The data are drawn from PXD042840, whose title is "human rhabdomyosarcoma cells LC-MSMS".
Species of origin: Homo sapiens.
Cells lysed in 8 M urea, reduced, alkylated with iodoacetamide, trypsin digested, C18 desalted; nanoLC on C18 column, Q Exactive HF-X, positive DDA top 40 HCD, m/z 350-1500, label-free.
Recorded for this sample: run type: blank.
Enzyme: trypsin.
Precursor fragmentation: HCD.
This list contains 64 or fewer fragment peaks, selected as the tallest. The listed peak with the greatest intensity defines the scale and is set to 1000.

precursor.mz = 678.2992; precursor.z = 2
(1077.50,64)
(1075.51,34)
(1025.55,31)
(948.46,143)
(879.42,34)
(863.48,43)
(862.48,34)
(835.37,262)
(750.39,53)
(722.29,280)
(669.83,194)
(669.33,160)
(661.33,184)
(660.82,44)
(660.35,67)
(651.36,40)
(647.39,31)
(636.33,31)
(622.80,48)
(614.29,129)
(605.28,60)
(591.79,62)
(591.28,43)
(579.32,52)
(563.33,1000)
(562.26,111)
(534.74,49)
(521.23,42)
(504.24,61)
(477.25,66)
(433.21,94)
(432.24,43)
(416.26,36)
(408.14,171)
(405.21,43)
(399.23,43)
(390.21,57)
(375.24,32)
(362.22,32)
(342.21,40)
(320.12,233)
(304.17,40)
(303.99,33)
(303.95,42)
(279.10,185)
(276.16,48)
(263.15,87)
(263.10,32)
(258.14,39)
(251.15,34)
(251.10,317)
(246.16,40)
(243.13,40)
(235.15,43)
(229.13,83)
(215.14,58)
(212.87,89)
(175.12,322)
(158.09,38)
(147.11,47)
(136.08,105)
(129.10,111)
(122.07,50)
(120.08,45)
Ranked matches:
- N(deam)YELLC(cam)GDNTR, probability 98%
Mods: deamidation on N1 and carbamidomethylation on C6
Explained intensity: 34%
Cleavages seen: 7 of 10
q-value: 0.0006
Measured neutral mass: 1354.584 Da
Residues whose order the peaks leave open: N1-Y2, G7-D8, N9-T10
Peak assignments: 175.12 y1, 251.10 a2, 722.29 y6, 835.37 y7, 279.10 b2, 408.14 b3, 948.46 y8, 562.26 y5, 136.08 immonium Y, 1077.50 y9, 390.21 y3, 521.23 b4, 158.09 y1-17